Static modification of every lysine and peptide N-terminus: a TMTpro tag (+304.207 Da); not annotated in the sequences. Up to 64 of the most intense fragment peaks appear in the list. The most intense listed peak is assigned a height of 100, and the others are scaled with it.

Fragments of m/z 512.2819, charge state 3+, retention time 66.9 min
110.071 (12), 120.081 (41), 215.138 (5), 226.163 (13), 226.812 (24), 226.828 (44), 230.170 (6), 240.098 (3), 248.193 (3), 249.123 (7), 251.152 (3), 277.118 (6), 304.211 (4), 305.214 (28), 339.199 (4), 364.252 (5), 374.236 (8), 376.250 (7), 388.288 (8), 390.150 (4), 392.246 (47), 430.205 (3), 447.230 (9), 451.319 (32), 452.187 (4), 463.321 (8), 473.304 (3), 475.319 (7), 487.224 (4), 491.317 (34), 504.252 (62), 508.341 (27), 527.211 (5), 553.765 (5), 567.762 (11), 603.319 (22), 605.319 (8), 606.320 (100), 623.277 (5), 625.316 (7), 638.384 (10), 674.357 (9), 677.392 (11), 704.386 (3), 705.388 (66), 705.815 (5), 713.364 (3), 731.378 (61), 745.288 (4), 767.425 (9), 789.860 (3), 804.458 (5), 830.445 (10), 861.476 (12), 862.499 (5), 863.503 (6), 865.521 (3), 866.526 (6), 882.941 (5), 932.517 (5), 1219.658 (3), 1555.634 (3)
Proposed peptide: WDVVGAVGNTGR [0.99]
Formula: C61[13C]7H108N18[15N]2O20; Monoisotopic mass: 1533.8224 Da; Explained intensity: 46%; Cleavages seen: 7 of 11; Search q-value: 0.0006; Organism: Bdellovibrio bacteriovorus; Measured neutral mass: 1533.824 Da; Order not fixed by the main ion series: W1-D2, N9-R12
Assigned peaks:
- 447.23: y4
- 504.25: y5
- 603.32: y6
- 674.36: y7
- 731.38: y8
- 830.45: y9
- 606.32: b2
- 705.39: b3
- 804.46: b4
- 861.48: b5
- 932.52: b6
- 430.21: y4-17
- 487.22: y5-17
- 713.36: y8-18
- 677.39: a3
- 305.21: tag ion

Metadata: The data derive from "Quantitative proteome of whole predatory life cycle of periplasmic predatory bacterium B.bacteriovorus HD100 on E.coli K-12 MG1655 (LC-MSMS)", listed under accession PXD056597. organism=Bdellovibrio bacteriovorus HD100. Conditions of this sample: strain: HD100 and K-12 MG1655; material: cell pellet; genotype: wild type; medium: Ca/HEPES buffer. Digest: trypsin. Instrument = Orbitrap Fusion Lumos.